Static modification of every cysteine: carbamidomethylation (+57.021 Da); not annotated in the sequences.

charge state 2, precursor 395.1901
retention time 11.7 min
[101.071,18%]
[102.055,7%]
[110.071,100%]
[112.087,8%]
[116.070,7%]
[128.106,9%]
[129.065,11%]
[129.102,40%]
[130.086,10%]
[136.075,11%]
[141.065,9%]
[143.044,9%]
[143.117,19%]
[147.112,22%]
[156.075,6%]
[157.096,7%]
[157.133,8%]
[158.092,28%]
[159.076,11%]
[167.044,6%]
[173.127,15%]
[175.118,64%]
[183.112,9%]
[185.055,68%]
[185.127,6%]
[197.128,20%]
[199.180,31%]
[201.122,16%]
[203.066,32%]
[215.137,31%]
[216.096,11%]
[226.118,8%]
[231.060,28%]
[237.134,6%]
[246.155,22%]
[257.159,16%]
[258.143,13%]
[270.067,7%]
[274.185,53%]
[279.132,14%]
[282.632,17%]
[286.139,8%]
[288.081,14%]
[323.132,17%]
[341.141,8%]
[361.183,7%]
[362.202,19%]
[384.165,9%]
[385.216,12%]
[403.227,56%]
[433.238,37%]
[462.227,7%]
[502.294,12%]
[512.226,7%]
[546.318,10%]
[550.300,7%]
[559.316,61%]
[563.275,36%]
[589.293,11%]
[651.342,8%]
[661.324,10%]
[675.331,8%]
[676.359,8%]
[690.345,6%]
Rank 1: DDGLDVR
Reliability: 90%
Alternative assignments: none in contention
Mods: none
Formula: C31H52N10O14
Calculated monoisotopic mass: 788.3664 Da
Error: -1.0 ppm
Intensity explained: 27%
Bonds covered: 4 of 6
Order not shown by the fragments: L4-D5
Ion assignments: y1 (175.118) | y2 (274.185) | y4 (502.294) | y5 (559.316) | b2 (231.060) | b3 (288.081) | y1-NH3 (158.092) | y2-NH3 (257.159) | b3-H2O (270.067) | a2 (203.066) | int DGL (286.139) | immonium R-NH3 (112.087)

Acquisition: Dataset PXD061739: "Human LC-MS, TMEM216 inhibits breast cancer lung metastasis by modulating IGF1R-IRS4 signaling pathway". The sample was sourced from Homo sapiens. Sample conditions: strain: 293FT; material: cells; genotype: Flag-TMEM216 expression; treatment: Flag pull-down, bait TMEM216; extract: anti-Flag affinity eluate, SDS-PAGE gel band. Proteins were cut into peptides with trypsin. Spectra were recorded on Q Exactive using HCD fragmentation.